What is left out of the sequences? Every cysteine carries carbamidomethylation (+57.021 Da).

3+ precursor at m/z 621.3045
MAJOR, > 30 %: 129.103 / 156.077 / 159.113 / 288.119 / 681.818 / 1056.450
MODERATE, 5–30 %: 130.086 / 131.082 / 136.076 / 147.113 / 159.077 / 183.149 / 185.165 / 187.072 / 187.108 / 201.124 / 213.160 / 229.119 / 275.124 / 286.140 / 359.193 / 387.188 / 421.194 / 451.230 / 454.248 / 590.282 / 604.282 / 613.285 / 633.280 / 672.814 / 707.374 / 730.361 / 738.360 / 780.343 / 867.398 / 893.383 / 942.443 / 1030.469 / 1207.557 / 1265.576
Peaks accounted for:
| m/z | ion |
|---|---|
| 156.08 | y1 +H |
| 421.19 | y3 +QH |
| 633.28 | y5 +PD |
| 780.34 | y6 +F |
| 1265.58 | y10 |
| 681.82 | y11++ +P |
| 738.36 | y12++ +I |
| 159.08 | b2 +TG |
| 288.12 | b3 +E |
| 387.19 | b4 +V |
| 275.12 | y2-H2O |
| 672.81 | y11-H2O++ |
| 131.08 | a2 |
| 359.19 | a4 |
| 185.17 | internal VI-CO |
| 187.07 | internal GE |
| 201.12 | internal EV-CO |
| 213.16 | internal VI |
| 229.12 | internal EV |
| 286.14 | internal GEV |
| 454.25 | internal PPMK |
| 730.36 | internal PPMKEF |
Sequence: TGEVIPPMKEFPDQHH
Est. probability: 99%
Modifications: none
Calculated monoisotopic mass: 1860.8829 Da
Bond coverage: 9 of 15
Source protein: NADH dehydrogenase [ubiquinone] 1 beta subcomplex subunit 6 (NDUFB6, O95139)
Measured neutral mass: 1860.892 Da

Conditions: Sample species: Homo sapiens. Sample conditions: material: glioblastoma cell line cells. Precursor fragmentation: HCD.